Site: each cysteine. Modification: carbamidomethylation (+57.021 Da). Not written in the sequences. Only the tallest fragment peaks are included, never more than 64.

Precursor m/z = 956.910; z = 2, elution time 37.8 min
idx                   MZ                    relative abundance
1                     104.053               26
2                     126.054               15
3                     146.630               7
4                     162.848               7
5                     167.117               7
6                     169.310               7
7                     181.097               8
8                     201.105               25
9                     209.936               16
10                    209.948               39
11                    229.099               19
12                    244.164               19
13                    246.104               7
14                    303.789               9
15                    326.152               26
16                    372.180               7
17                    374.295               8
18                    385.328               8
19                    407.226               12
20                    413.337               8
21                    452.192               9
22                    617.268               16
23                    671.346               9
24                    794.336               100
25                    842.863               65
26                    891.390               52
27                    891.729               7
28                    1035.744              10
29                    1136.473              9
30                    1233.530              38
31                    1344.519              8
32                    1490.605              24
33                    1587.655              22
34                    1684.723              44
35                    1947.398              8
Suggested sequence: MPPPPCPPGCPSACYPK
How sure: 99%
Next best: nothing close
Formula: C83H125N21O23S4 | Bonds covered: 8 of 16 | Protein match: Leucine-rich repeat extensin-like protein 3 (LOC116296498, A0A6P8I6N5) | Position in protein: 107-123 | Order not fixed by the main ion series: P5-C6, P8-C14, P16-K17
Labelled peaks:
  104.053 M immonium
  201.105 a2
  229.099 b2
  244.164 y2
  326.152 b3
  407.226 y3
  452.192 internal PPPC
  617.268 y11^2
  794.336 y14^2
  842.863 y15^2
  891.390 y16^2
  1136.473 y10
  1233.530 y11
  1490.605 y13
  1587.655 y14
  1684.723 y15

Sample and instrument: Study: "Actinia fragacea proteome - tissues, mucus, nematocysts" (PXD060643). Origin (species): Actinia fragacea. Recorded for this sample: extract: SDT buffer protein extract, trypsin digest. Enzyme: trypsin. Instrument and fragmentation method: Q Exactive HF, HCD.